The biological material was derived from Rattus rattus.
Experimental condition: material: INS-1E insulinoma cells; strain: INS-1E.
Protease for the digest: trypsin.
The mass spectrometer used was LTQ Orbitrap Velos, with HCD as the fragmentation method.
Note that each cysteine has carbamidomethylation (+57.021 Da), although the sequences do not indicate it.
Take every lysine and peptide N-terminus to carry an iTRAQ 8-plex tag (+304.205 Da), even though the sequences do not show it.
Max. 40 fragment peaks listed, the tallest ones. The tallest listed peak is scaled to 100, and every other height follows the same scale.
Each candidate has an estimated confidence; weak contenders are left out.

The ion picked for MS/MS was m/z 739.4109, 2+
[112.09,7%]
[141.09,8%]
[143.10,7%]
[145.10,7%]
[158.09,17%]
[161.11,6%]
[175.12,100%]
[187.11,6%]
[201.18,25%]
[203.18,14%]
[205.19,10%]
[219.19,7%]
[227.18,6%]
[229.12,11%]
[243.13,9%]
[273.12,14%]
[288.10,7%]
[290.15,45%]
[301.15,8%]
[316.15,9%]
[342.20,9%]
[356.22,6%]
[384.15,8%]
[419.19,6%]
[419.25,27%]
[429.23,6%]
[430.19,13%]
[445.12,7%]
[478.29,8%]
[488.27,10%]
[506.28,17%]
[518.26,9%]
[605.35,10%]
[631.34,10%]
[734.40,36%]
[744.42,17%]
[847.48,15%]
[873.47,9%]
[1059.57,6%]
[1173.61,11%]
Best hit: NSVELLVEDR (confidence 99%)
Modified residues: only the fixed ones | Monoisotopic mass: 1476.8091 Da | Error: -1.2 ppm | Explained intensity: 76% | Protein match: Filamin B (Flnb, A0A0G2JXT8) | Position in protein: 400-409 | Precursor neutral mass: 1476.807 Da | Order taken from the database: none
Assignments: 112.09 = R-17 immonium; 158.09 = y1-17; 175.12 = y1; 187.11 = int(SV); 227.18 = int(LL); 229.12 = int(VE); 243.13 = int(EL); 273.12 = y2-17; 290.15 = y2; 316.15 = int(SVE); 342.20 = int(VEL); 356.22 = int(ELL); 419.19 = y3; 419.25 = b1; 429.23 = int(SVEL); 478.29 = a2; 488.27 = b2-18; 506.28 = b2; 518.26 = y4; 605.35 = b3; 631.34 = y5; 734.40 = b4; 744.42 = y6; 847.48 = b5; 873.47 = y7; 1059.57 = y9